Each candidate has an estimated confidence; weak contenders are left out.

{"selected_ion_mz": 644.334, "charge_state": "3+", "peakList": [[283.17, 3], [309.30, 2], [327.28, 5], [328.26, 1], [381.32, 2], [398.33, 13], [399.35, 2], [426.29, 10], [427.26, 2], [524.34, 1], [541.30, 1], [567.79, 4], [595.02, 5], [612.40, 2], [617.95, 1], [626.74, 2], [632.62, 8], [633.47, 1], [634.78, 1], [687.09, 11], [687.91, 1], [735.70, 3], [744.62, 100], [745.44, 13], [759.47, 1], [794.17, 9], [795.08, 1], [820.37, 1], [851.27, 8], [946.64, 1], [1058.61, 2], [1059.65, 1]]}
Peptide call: ETNVDALAIAIGTSHGAYK, probability 90%
Mods: none | Intensity explained: 70% | Neutral mass: 1929.980 Da
Identified fragments:
  744.62 y15^2+
  687.09 y14^2+
  426.29 b4-H2O
  794.17 y16^2+
  851.27 y17^2+
  327.28 b3-H2O
  595.02 y12^2+
  567.79 y17^3+
  427.26 b4-H2O M+1

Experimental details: The study covers Bathymodiolus thermophilus and Bathymodiolus azoricus. The digest was prepared with trypsin. Fragment tolerance: 0.5 m/z.